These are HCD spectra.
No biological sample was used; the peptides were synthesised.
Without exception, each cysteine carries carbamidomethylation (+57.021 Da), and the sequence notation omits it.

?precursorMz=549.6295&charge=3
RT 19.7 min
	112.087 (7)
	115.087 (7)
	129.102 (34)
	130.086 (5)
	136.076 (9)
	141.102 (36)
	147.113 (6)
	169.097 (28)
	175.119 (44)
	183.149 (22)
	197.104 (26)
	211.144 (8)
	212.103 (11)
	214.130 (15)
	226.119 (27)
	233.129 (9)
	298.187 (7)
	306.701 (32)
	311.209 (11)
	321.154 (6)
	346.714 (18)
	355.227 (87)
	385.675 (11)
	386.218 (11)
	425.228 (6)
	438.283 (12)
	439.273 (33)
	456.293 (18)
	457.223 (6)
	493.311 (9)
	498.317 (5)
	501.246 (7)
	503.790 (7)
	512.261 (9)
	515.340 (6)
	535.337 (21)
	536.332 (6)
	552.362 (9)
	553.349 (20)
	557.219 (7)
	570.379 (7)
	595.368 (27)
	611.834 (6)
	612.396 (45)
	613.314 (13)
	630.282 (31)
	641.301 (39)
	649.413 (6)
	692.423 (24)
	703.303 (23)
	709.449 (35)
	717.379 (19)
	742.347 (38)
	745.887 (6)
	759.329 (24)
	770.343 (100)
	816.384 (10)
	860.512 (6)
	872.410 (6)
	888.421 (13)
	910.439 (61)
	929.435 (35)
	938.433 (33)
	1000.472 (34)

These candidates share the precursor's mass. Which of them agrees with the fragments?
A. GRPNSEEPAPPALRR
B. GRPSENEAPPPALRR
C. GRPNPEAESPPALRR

Answer: A
The matched b and y ions number 18 for A, 15 for B and 11 for C.

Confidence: almost certain
Ion assignments: 175.119 is y1, 515.340 is y4, 612.396 is y5, 306.701 is y5^2+, 709.449 is y6, 355.227 is y6^2+, 439.273 is y8^2+, 503.790 is y9^2+, 611.834 is y11^2+, 717.379 is y13^2+, 214.130 is b2, 425.228 is b4, 512.261 is b5, 641.301 is b6, 321.154 is b6^2+, 770.343 is b7, 385.675 is b7^2+, 938.433 is b9, 498.317 is y4-NH3, 595.368 is y5-NH3, 298.187 is y5-NH3^2+, 692.423 is y6-NH3, 346.714 is y6-NH3^2+, 860.512 is y8-NH3, 197.104 is b2-NH3, 742.347 is a7, 910.439 is a9, 141.102 is int PA-CO, 169.097 is int PA, 212.103 is int PN, 438.283 is int PALR, 535.337 is int PPALR, 557.219 is int PNSEE, 112.087 is imm. R-NH3